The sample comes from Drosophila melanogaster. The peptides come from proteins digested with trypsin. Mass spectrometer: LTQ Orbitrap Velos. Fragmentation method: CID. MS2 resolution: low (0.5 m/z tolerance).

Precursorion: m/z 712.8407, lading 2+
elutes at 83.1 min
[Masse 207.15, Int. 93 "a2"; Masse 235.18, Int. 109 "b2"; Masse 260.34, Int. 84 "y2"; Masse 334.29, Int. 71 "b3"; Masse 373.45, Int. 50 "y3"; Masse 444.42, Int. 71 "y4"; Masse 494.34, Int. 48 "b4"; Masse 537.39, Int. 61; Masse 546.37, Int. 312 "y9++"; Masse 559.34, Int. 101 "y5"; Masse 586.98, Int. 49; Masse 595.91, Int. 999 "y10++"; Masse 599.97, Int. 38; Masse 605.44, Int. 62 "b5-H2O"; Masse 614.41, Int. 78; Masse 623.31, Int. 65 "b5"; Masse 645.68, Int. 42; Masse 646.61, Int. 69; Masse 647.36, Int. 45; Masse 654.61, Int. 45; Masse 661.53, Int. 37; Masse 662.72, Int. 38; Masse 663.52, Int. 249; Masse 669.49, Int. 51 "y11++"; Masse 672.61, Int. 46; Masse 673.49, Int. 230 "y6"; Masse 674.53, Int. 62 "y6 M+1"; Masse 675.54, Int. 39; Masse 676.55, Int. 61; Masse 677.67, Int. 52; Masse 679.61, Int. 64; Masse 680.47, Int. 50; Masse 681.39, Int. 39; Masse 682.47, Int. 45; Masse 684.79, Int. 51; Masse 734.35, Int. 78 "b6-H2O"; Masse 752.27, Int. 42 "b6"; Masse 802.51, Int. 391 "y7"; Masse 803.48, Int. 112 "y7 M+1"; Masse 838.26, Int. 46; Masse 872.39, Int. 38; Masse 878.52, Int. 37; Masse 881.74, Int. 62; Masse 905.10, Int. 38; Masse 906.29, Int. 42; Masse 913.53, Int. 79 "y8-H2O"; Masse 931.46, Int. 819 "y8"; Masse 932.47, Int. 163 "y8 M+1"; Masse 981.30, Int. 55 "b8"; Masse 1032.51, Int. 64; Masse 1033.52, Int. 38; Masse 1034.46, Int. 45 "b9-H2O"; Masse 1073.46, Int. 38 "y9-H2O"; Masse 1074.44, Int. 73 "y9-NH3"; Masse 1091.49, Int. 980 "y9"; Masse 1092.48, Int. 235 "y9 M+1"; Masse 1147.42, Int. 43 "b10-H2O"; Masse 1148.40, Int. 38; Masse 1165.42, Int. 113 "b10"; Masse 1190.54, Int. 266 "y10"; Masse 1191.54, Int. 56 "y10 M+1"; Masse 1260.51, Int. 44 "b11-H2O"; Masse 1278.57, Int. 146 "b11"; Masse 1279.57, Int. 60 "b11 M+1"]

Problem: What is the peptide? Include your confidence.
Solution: SFVC[Carbamidomethyl]EENDALLK (0.99)

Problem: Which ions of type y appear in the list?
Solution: y2, y3, y4, y5, y6, y7, y8, y9, y10 and y11.